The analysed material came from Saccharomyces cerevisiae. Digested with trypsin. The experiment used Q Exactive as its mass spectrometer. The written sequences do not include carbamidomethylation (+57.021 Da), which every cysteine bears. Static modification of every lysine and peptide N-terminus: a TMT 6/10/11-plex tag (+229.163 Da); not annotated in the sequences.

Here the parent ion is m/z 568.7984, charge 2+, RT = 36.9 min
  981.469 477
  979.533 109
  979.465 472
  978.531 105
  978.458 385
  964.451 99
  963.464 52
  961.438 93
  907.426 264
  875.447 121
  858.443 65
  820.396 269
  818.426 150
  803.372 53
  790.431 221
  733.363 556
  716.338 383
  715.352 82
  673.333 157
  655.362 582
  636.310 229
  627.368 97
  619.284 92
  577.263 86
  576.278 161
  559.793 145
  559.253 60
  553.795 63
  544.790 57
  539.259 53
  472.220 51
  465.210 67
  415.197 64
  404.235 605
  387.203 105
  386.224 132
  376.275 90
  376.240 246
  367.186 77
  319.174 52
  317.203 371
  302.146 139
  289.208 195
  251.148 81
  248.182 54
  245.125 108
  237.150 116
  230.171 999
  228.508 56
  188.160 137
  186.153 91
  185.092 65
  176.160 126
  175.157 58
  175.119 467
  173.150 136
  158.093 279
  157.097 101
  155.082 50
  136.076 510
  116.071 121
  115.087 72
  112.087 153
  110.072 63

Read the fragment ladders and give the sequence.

Neutral precursor mass: 1135.582 Da, from m/z 568.7984 at charge 2+.

y-ion series, C-terminus onward, starting at 19.018 (water plus a proton):
y1 175.119: +156.101 = R
y3 319.174: +144.055 = perhaps G + S (order unknown)
y5 539.259: +220.085 = perhaps G + Y (order unknown)
y6 636.310: +97.051 = P
y7 733.363: +97.053 = P
y8 820.396: +87.033 = S
Subtract the last y ion from the whole peptide (MH+): 316.19 = S with the terminal +229.16

With a proton (1.007) as the starting point, the b ladder from the N-terminus reads:
b1 317.203: +316.196 = S with the terminal +229.16
b2 404.235: +87.032 = S
b(n) 655.362: +251.127 = residues left unassigned
b(n) 818.426: +163.064 = Y
b(n) 875.447: +57.021 = G
Last b ion to MH+ minus water: 243.13 = perhaps R + S (order unknown)

The complement of y 539.259 lies 57.02 from b 655.362: G
The complement of y 175.119 lies 87.03 from b 875.447: S

The matched peptide is SSPPGYGSR, calculated mass 1135.582 Da.

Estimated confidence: secure, 99%
Fragment assignments: 175.119: y1 | 319.174: y3 | 539.259: y5 | 636.310: y6 | 733.363: y7 | 367.186: y7^2+ | 820.396: y8 | 317.203: b1 | 404.235: b2 | 655.362: b5 | 818.426: b6 | 875.447: b7 | 158.093: y1-NH3 | 245.125: y2-NH3 | 302.146: y3-NH3 | 465.210: y4-NH3 | 619.284: y6-NH3 | 715.352: y7-H2O | 716.338: y7-NH3 | 803.372: y8-NH3 | 386.224: b2-H2O | 289.208: a1 | 376.240: a2 | 627.368: a5 | 790.431: a6 | 559.793: prec-H2O^2+ | 155.082: internal PG | 157.097: internal SP-CO | 185.092: internal SP | 415.197: internal PPGY | 472.220: internal PPGYG | 559.253: internal PPGYGS | 112.087: imm(R-NH3) | 136.076: imm(Y) | 230.171: intact tag